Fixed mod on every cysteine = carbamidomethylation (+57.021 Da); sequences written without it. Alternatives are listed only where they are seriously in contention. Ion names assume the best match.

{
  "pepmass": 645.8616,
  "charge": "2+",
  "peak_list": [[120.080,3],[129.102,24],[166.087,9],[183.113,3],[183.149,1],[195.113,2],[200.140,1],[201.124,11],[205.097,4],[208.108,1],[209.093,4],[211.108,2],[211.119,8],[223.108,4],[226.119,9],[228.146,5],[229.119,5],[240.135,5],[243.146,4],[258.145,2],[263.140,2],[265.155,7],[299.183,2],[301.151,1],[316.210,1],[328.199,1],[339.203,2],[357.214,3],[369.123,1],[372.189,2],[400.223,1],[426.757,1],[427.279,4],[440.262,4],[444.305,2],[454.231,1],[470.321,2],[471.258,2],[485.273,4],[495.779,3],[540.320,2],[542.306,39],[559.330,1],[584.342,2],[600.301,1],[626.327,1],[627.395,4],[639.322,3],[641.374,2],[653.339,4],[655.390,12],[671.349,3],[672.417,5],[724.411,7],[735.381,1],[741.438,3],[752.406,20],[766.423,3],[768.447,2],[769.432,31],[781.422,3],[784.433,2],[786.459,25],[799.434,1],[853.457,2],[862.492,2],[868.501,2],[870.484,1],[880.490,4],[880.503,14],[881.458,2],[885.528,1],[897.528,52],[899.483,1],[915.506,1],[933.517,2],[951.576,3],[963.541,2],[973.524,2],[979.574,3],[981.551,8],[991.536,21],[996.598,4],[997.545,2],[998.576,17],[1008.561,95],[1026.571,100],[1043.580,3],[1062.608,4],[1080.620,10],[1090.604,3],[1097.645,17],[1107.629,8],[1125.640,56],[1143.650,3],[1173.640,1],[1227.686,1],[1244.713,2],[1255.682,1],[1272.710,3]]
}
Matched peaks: y1 = 166.087 | y2 = 265.155 | b2 = 228.146 | b3 = 299.183 | b4 = 427.279 | b5 = 542.306 | b6 = 655.390 | b6++ = 328.199 | b7 = 769.432 | b8 = 897.528 | b9 = 1026.571 | b10 = 1125.640 | b2-NH3 = 211.119 | b5-NH3++ = 263.140 | b7-NH3 = 752.406 | b8-NH3 = 880.503 | b8-H2O++ = 440.262 | b9-H2O = 1008.561 | b10-H2O = 1107.629 | a6 = 627.395 | a7 = 741.438 | a9 = 998.576 | a10 = 1097.645 | int AK = 200.140 | int DL-CO = 201.124 | int DL = 229.119 | int KE-H2O = 240.135 | int NK = 243.146 | int KE = 258.145 | int KDL = 357.214 | int NKE = 372.189 | int KDLN = 471.258 | int LNKE = 485.273 | immonium F = 120.080
Leading candidate: ARAKDLNKEVF
Confidence in the match: very high
Calculated monoisotopic mass: 1289.7092 Da
Precursor error: -0.4 ppm
Share of listed intensity explained: 70%
Bonds covered: 9 of 10
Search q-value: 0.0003
Source protein: Probable aconitate hydratase, mitochondrial (aco-2, P34455)
Protein's organism: Caenorhabditis elegans
Stretches of unproven order: A1-R2

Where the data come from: The material is from Caenorhabditis elegans. Sample details: strain: syp-4::ha(ie29); gfp::cosa-1(meIs8); genotype: HA-tagged SYP-4, GFP-tagged COSA-1; material: meiotic nuclei from germline; time: young adult (48 hours after L1); medium: peptone-enriched nematode growth medium with E. coli OP50; treatment: bait: anti-HA antibody (SYP-4::HA); extract: anti-HA immunoprecipitation, in-gel digestion. Digestion was done with chymotrypsin.